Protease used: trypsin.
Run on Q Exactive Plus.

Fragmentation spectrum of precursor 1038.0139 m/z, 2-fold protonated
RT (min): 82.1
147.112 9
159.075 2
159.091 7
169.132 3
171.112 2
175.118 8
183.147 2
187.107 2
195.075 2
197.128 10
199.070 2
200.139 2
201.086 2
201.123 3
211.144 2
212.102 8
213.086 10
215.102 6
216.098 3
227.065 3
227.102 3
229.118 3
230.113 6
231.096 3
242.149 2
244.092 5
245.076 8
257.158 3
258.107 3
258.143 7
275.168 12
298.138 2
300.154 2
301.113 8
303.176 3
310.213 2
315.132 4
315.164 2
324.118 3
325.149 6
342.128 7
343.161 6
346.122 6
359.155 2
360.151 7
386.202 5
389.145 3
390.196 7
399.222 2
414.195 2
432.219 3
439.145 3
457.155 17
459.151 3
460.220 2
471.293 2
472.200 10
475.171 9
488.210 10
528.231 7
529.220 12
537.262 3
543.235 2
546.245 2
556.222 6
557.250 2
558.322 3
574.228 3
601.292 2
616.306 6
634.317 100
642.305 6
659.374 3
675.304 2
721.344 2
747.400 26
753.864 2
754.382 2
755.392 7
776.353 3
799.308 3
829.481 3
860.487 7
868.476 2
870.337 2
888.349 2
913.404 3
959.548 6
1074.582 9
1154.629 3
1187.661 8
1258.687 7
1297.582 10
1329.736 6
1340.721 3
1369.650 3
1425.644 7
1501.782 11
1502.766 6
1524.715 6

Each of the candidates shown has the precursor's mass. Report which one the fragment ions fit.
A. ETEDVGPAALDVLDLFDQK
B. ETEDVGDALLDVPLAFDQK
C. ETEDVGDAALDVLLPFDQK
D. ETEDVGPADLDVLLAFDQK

C (ETEDVGDAALDVLLPFDQK). b and y ions matched in the spectrum: 8 for A, 10 for B, 17 for C and 8 for D.

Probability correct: 0.99
Peak assignments:
y1: 147.112
y2: 275.168
y3: 390.196
y4: 537.262
y5: 634.317
y6: 747.400
y7: 860.487
y8: 959.548
y9: 1074.582
y10: 1187.661
y11: 1258.687
y12: 1329.736
y14: 1501.782
b2: 231.096
b4: 475.171
b5: 574.228
b9: 888.349
y2-H2O: 257.158
y2-NH3: 258.143
y5-H2O: 616.306
b2-H2O: 213.086
b3-H2O: 342.128
b4-H2O: 457.155
b5-H2O: 556.222
b8-H2O: 799.308
b9-H2O: 870.337
internal LP-CO: 183.147
internal DV-CO: 187.107
internal LD-CO: 201.123
internal LP: 211.144
internal DV: 215.102
internal DQ-CO: 216.098
internal ED-H2O: 227.065
internal LD: 229.118
internal DQ: 244.092
internal ED: 245.076
internal DAA: 258.107
internal ALD: 300.154
internal VGDA: 343.161
internal TED: 346.122
internal PFD: 360.151
internal ALDV: 399.222
internal LLPF: 471.293
internal PFDQ: 488.210